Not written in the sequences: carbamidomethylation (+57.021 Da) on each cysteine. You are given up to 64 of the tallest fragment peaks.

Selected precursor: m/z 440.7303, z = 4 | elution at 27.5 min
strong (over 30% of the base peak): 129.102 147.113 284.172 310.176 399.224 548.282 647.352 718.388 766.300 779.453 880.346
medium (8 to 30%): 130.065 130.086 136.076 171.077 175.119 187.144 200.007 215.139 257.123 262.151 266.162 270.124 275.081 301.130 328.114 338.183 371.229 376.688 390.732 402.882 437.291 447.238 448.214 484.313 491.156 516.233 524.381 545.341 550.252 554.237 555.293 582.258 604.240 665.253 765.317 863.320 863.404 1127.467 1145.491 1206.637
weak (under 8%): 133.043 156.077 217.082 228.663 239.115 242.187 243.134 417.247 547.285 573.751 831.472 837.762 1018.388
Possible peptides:
1. IKELLNTYRDDDHK 0.90
Modified residues: none; Elemental formula: C76H122N22O26; Error: +1.2 ppm; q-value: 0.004
Peaks accounted for: y1 147.11; y2 284.17; y9^2 582.26; b2 242.19; b3 371.23; b4 484.31; y1-18 129.10; y1-17 130.09; y2-18 266.16; y8-18^2 516.23; y9-18 1145.49; y9-17^2 573.75; immonium Y 136.08

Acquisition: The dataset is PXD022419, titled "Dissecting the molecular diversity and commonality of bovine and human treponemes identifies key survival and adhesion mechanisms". Sample details: organism: Treponema phagedenis; material: cell pellet. The peptides come from proteins digested with trypsin. Which instrument? Q Exactive.